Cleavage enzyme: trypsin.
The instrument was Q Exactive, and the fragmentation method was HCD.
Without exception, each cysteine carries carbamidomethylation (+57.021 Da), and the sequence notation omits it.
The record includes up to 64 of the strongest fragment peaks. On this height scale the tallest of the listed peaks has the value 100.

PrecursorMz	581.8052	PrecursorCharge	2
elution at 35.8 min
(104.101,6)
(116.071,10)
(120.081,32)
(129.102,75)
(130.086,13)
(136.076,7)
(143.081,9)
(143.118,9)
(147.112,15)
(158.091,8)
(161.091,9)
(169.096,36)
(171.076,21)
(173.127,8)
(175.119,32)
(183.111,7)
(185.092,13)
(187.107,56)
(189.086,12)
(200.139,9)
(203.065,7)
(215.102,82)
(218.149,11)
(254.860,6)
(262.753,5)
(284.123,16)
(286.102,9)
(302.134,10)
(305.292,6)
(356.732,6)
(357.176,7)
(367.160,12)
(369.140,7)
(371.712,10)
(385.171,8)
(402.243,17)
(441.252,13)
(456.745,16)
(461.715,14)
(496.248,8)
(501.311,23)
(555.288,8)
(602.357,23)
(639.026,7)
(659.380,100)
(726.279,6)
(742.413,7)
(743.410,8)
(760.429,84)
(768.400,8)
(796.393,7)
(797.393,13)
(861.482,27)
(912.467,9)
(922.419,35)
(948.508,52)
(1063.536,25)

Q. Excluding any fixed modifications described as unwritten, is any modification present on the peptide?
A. No reportable modification.

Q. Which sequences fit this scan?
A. VDSTTGTVNLR [confident, 99%]

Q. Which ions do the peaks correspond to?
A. 158.091 = y1-NH3, 161.091 = ST-CO internal, 171.076 = ST-H2O internal, 175.119 = y1, 187.107 = a2, 189.086 = ST internal, 203.065 = DS internal, 215.102 = b2, 284.123 = b3-H2O, 302.134 = b3, 371.712 = y7-H2O++, 385.171 = b4-H2O, 402.243 = y3, 501.311 = y4, 602.357 = y5, 659.380 = y6, 742.413 = y7-H2O, 760.429 = y7, 861.482 = y8, 948.508 = y9, 1063.536 = y10

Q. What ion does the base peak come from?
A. Ion y6 is the peak at m/z 659.380: the last 6 residues (GTVNLR), charge 1+.

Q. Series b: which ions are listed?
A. b2 and b3.

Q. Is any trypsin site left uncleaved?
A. Missed cleavages: none.

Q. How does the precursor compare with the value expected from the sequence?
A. The deviation from the calculated m/z of 581.8068 is -2.7 ppm.